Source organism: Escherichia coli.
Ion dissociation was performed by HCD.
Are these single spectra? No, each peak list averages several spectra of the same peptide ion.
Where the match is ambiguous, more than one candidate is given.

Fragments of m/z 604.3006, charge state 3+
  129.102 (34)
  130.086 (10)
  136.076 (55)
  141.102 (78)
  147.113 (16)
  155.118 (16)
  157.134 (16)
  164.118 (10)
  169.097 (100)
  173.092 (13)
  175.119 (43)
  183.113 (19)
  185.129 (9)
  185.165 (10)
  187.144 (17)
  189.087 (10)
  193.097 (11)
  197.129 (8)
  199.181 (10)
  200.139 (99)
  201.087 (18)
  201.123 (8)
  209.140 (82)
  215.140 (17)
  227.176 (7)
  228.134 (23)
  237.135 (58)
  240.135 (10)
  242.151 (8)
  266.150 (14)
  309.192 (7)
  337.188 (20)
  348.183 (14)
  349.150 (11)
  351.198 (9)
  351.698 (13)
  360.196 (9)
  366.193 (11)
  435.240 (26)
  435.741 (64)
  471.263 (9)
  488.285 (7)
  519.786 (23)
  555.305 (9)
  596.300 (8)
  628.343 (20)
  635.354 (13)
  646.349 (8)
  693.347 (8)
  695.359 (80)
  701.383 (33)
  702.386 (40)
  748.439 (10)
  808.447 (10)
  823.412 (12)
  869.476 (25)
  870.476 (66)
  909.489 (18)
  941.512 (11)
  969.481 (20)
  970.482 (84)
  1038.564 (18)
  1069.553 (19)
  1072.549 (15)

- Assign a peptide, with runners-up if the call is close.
  NIF[Oxidation]GYQYTIPTHQGR
Match confidence: very high, 99%

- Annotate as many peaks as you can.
  175.119: y1+, 360.196: y3+, 695.359: y6+, 348.183: y6++, 808.447: y7+, 909.489: y8+, 1072.549: y9+, 228.134: b2+, 200.139: a2+, 349.150: int GYQ, 136.076: immonium Y

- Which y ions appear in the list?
  y1, y3, y6, y7, y8 and y9.

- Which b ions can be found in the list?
  b2.